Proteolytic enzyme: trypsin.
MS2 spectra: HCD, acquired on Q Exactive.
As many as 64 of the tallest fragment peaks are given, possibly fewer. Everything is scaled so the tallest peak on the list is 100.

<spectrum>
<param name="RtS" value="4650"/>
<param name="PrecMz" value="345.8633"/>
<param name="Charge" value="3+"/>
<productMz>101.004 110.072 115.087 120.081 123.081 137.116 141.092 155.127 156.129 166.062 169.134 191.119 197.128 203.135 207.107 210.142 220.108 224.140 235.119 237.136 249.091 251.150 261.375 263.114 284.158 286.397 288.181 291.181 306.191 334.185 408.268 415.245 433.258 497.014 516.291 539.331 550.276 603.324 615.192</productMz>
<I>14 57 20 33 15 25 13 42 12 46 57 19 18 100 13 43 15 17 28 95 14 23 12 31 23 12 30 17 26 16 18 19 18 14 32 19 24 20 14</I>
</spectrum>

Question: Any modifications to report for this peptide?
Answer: Yes. The peptide carries the following: oxidation on M7 and a heavy SILAC label on K9.

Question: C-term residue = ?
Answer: Lysine (K)

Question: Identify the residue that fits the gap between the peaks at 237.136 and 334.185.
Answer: The residue mass of proline (P) is 97.053, which matches the gap of 97.049.

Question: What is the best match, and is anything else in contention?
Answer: {"VHPVSTM[Oxidation]IK[Label:13C(6)15N(2)]": "confident, 99%"}

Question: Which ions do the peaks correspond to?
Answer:
155.127: y1
415.245: y3
516.291: y4
603.324: y5
237.136: b2
334.185: b3
433.258: b4
137.116: y1-18
306.191: a3
284.158: internal-PVS
110.072: Imm-H
156.129: y1 13C

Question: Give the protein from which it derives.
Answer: L-lactate dehydrogenase A chain (LDHA, P00338), residues 270 to 278.

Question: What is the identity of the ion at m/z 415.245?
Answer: m/z 415.245 is labelled y3, which refers to the last 3 residues (MIK), charge 1+.

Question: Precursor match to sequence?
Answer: Computed m/z 345.8631, giving +0.6 ppm error.

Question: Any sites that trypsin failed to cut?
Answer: None were missed.